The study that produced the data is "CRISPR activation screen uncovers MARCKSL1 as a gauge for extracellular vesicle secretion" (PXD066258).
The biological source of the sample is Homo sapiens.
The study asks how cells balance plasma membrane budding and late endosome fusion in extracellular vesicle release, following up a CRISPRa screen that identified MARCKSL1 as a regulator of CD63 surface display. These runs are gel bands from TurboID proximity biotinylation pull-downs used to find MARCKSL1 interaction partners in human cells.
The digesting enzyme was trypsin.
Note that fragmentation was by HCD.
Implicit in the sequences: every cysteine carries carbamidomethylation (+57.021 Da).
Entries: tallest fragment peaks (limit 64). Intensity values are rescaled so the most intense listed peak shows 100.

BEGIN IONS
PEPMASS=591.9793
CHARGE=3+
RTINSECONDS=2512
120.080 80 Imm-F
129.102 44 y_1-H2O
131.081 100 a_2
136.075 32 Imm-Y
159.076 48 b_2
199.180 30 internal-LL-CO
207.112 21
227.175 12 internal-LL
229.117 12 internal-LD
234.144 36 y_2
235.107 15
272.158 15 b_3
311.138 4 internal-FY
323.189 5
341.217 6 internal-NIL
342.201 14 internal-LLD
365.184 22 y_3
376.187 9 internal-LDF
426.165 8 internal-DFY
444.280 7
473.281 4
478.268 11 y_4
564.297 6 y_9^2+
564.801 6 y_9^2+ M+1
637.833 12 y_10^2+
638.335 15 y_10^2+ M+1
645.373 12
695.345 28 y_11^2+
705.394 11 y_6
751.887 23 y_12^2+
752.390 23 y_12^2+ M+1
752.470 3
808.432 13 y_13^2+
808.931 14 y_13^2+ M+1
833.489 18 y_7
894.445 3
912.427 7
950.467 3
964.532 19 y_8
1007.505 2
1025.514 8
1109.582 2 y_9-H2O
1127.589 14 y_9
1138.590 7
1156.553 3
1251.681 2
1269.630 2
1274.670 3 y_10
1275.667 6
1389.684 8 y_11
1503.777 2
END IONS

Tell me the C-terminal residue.
Lysine [K].

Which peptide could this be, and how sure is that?
SALLDFYMKNILMSK
Assignment confidence: 99%
Close rivals: none found

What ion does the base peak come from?
Peak at m/z 131.081, assigned a_2: the first 2 residues (SA), charge 1+, minus CO.

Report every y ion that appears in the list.
y2, y3, y4, y6, y7, y8, y9, y10, y11, y12 and y13.